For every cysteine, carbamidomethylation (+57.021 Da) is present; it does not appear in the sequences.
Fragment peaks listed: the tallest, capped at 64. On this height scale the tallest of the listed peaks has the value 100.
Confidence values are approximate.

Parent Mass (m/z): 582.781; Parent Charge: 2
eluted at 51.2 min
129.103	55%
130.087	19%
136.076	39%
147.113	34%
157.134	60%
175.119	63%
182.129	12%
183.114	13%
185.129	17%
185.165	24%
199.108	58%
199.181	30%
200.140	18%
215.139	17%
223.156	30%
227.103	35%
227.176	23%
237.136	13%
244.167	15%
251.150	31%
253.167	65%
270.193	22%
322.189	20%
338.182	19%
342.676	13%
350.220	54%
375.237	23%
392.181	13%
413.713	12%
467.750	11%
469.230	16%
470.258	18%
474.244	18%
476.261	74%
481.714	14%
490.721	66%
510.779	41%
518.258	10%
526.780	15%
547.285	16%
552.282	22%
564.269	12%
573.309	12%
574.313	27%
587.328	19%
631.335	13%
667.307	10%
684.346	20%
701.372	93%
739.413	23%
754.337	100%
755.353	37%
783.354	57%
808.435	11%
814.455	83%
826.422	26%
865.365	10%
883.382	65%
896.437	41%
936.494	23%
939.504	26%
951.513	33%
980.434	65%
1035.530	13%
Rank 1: AIPESDTEFR
Certainty: 0.99
Alternatives: none close
Theoretical neutral mass: 1163.5459 Da
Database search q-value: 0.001
Species: Bombyx mori
Measured neutral mass: 1163.547 Da
Order taken from the database: A1-I2, T7-E8
Fragment annotation: 175.119 [y1] | 322.189 [y2] | 552.282 [y4] | 667.307 [y5] | 754.337 [y6] | 883.382 [y7] | 980.434 [y8] | 490.721 [y8^2] | 185.129 [b2] | 865.365 [y7-18] | 481.714 [y8-18^2] | 157.134 [a2]

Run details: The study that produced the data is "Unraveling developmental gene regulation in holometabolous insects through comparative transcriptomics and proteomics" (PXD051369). Derived from Bombyx mori. Sample details: material: whole animal; time: pupa, day 3 post-pupation; stage: pupa. The digest was prepared with trypsin. The mass spectrometer used was Orbitrap Exploris 480, with HCD as the fragmentation method.